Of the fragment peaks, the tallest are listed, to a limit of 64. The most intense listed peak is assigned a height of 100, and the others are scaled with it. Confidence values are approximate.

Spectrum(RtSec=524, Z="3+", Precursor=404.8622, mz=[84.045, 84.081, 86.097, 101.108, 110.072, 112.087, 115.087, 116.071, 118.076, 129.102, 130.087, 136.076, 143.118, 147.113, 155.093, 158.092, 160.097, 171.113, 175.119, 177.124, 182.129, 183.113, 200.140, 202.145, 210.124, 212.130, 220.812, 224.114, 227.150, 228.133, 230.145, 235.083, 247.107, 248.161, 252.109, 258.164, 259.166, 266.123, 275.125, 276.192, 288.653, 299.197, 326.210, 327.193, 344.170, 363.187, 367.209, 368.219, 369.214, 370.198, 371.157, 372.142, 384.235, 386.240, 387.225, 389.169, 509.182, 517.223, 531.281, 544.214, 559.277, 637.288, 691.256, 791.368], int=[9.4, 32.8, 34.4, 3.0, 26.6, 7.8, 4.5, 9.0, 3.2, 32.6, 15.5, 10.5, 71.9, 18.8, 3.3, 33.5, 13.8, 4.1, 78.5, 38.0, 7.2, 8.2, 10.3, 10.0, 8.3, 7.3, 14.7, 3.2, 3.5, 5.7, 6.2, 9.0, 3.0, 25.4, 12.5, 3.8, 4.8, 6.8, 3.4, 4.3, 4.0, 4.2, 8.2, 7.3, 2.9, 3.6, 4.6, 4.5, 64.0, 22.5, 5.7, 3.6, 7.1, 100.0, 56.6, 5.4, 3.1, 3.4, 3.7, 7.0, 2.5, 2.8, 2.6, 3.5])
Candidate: GINHHQYDTK (prob. 95%)
PTMs: none
Formula: C52H77N17O17
Monoisotopic mass: 1211.5683 Da
Bonds covered: 7 of 9
Protein: Glyceraldehyde-3-phosphate dehydrogenase (PF3D7_1462800, Q8IKK7)
Position in protein: 135-144
Measured neutral mass: 1211.565 Da
Cleavage: one end was not made by the enzyme
Stretches of unproven order: G1-I2, N3-H4
Annotated peaks:
- 84.045: Q-NH3 immonium
- 84.081: K-NH3 immonium
- 86.097: L/I immonium
- 101.108: K immonium
- 110.072: H immonium
- 116.071: y2-NH3++
- 129.102: y1-H2O
- 130.087: y1-NH3
- 136.076: Y immonium
- 143.118: a2
- 147.113: y1
- 171.113: b2
- 248.161: y2
- 344.170: b6++
- 363.187: y3
- 389.169: int(NHH)
- 517.223: int(NHHQ)
- 531.281: a5
- 544.214: int(HQYD)
- 559.277: b5
- 637.288: y5-NH3
- 791.368: y6

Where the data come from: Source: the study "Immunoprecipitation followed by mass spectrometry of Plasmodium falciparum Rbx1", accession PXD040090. The origin of the sample is Plasmodium falciparum 3D7. Sample conditions: treatment: Myc-Trap immunoprecipitation; extract: anti-Myc immunoprecipitate eluate. Enzyme used for proteolysis: trypsin. The measurements used Q Exactive HF as the mass spectrometer and HCD for fragmentation.